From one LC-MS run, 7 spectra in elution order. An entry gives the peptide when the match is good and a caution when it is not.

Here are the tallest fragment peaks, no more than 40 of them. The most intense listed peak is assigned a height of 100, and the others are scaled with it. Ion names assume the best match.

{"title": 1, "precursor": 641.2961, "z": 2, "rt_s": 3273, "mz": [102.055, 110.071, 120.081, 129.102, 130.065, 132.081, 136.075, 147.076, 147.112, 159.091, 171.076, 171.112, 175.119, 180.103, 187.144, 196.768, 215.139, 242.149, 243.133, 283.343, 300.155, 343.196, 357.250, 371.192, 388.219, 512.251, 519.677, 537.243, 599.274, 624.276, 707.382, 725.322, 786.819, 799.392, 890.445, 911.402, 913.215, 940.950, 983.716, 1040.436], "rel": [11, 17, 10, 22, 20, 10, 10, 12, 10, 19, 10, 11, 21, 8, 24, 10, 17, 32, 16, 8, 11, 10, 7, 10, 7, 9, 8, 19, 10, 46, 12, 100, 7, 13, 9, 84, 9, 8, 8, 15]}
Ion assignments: 175.119 y1 +R, 537.243 y4 +TC(cam)T, 624.276 y5 +S, 725.322 y6 +T, 911.402 y7 +W, 1040.436 y8 +E, 242.149 b3 +AGL, 371.192 b4 +E, 343.196 a4, 171.112 internal GL, 215.139 internal LE-CO, 243.133 internal LE, 300.155 internal GLE, 102.055 imm E, 159.091 imm W
Candidate: AGLEWTSTC(cam)TR
Estimated probability: 99%

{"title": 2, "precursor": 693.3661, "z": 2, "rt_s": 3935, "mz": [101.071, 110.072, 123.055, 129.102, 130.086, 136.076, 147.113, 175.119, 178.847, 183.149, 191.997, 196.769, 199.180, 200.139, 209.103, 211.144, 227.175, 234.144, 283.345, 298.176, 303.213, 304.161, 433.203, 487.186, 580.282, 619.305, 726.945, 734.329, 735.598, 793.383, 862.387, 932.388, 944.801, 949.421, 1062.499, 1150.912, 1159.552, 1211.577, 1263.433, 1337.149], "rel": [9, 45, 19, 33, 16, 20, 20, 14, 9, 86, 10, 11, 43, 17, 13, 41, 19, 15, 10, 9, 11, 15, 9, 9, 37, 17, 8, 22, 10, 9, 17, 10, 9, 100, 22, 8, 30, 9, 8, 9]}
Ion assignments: 175.119 y1 +R, 304.161 y2 +E, 433.203 y3 +E, 619.305 y5 +SV, 734.329 y6 +D, 862.387 y7 +Q, 949.421 y8 +S, 1062.499 y9 +L, 1159.552 y10 +P, 580.282 y10++, 227.175 b2 +LL, 932.388 y8-NH3, 199.180 a2, 183.149 internal LP-CO, 211.144 internal LP, 298.176 internal PLS, 101.071 imm Q
Candidate: LLPLSQDSVEER
Estimated probability: 99%

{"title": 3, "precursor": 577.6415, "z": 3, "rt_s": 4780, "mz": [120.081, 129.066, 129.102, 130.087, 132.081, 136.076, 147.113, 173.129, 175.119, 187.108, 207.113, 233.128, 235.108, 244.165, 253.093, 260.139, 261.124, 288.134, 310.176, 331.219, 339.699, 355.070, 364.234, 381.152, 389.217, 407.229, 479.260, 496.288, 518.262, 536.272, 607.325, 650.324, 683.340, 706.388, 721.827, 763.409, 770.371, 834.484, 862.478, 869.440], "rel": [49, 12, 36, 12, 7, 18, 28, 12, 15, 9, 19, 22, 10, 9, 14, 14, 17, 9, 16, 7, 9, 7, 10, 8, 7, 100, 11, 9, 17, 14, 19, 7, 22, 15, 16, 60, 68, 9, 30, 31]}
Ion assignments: 147.113 y1 +K, 310.176 y2 +Y, 407.229 y3 +P, 536.272 y4 +E, 683.340 y5 +F, 770.371 y6 +S, 869.440 y7 +V, 364.234 b3 +LLH, 479.260 b4 +D, 607.325 b5 +Q, 706.388 b6 +V, 763.409 b7 +G, 862.478 b8 +V, 129.102 y1-H2O, 130.087 y1-NH3, 389.217 y3-H2O, 518.262 y4-H2O, 834.484 a8, 187.108 internal VS, 207.113 internal SF-CO, 233.128 internal PY-CO, 235.108 internal SF, 253.093 internal HD, 261.124 internal PY, 381.152 internal HDQ, 120.081 imm F, 136.076 imm Y
Candidate: LLHDQVGVVSFEPYK
Estimated probability: 99%

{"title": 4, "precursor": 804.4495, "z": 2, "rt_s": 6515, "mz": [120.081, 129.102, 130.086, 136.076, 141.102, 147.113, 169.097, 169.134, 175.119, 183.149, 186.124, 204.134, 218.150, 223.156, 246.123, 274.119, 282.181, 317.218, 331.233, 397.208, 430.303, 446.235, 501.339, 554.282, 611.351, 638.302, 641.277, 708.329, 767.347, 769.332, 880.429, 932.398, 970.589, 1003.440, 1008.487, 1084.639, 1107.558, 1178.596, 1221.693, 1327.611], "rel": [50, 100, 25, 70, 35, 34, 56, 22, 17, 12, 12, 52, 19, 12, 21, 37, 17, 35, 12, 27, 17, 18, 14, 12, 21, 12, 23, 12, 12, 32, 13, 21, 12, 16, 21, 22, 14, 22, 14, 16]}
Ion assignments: 147.113 y1 +K, 204.134 y2 +G, 317.218 y3 +L, 430.303 y4 +L, 501.339 y5 +A, 970.589 y9, 1084.639 y10 +N, 1221.693 y11 +H, 611.351 y11++, 274.119 b2 +SW, 638.302 b5 +LHN, 767.347 b6 +E, 880.429 b7 +L, 1008.487 b8 +Q, 1107.558 b9 +V, 554.282 b9++, 1178.596 b10 +A, 129.102 y1-H2O, 130.086 y1-NH3, 186.124 y2-H2O, 246.123 a2
Candidate: SWLHNELQVALLGK
Estimated probability: 99%

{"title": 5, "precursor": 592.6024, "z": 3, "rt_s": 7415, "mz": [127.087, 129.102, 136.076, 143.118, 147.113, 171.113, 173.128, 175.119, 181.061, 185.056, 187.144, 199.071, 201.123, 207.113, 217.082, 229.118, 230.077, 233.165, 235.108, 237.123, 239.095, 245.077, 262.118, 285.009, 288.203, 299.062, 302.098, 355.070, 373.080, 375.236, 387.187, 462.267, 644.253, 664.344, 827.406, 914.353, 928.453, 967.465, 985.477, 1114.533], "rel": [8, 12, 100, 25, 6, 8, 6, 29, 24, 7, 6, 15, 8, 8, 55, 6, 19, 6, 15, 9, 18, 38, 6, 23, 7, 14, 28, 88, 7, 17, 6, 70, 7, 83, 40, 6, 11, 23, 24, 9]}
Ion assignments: 175.119 y1 +R, 288.203 y2 +L, 375.236 y3 +S, 462.267 y4 +S, 664.344 y6 +AM, 827.406 y7 +Y, 928.453 y8 +T, 985.477 y9 +G, 245.077 b2 +DE, 302.098 b3 +G, 644.253 b6 +IDN, 967.465 y9-H2O, 1114.533 y10-H2O, 217.082 a2, 143.118 internal GI-CO, 171.113 internal GI, 173.128 internal SL-CO, 201.123 internal SL, 207.113 internal YA-CO, 229.118 internal ID, 230.077 internal DN, 235.108 internal YA, 262.118 internal NF, 136.076 imm Y
Candidate: DEGIDNFGTYAMSSLR
Estimated probability: 99%

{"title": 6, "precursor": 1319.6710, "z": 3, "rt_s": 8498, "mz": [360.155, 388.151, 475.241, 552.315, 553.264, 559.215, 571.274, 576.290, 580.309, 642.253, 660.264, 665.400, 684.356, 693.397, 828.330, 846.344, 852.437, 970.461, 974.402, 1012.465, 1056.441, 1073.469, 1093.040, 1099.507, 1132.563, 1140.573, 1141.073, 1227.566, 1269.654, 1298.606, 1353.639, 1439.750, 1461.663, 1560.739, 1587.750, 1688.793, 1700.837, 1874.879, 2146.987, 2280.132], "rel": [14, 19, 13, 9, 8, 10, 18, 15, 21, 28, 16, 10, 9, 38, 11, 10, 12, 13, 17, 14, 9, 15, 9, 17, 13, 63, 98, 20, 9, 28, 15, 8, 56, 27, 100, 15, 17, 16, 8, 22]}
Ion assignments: 475.241 y4, 576.290 y5 +T, 852.437 y7 +YI, 1012.465 y8 +C(cam), 1353.639 y11 +NNL, 1587.750 y13 +PH, 1700.837 y14 +L, 2280.132 y20, 1140.573 y20++, 571.274 b6-H2O, 684.356 b7-H2O, 580.309 internal PPSGQI, 1141.073 y20++ M+1
Candidate: LSSEATLNTYVQLGSLPPSGQILPHNNLC(cam)YITGWGR
Estimated probability: 60%

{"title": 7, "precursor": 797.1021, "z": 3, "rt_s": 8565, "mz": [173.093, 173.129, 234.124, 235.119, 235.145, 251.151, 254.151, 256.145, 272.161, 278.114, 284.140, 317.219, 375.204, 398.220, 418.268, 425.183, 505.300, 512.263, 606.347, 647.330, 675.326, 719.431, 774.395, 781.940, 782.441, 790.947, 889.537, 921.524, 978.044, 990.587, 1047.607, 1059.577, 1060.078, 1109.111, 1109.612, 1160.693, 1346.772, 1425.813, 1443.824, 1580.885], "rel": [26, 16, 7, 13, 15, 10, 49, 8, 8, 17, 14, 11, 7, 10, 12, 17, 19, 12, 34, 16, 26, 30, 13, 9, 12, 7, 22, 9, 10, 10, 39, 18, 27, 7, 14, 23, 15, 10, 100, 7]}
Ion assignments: 317.219 y3 +GLK, 418.268 y4 +T, 505.300 y5 +S, 606.347 y6 +T, 719.431 y7 +L, 889.537 y9 +GL, 990.587 y10 +T, 1047.607 y11 +G, 1160.693 y12 +L, 1346.772 y13 +W, 1443.824 y14 +P, 1580.885 y15 +H, 790.947 y15++, 978.044 y18++ +NFL, 1059.577 y19++ +Y, 1109.111 y20++ +V, 173.093 b2 +AT, 272.161 b3 +V, 1425.813 y14-H2O, 781.940 y15-H2O++, 254.151 b3-H2O, 235.119 internal HP, 251.151 internal LH, 256.145 internal PW-CO, 278.114 internal YN, 284.140 internal PW, 375.204 internal NFL, 398.220 internal FLH, 425.183 internal YNF, 512.263 internal NFLH, 782.441 y15-H2O++ M+1, 1060.078 y19++ M+1, 1109.612 y20++ M+1
Candidate: ATVYNFLHPWLGTGLLTSTGLK
Estimated probability: 99%

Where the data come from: The sample was taken from Dicentrarchus labrax. Experimental condition: material: liver; time: 85 days of feeding. Proteolysis: trypsin. Instrument for these spectra: Q Exactive.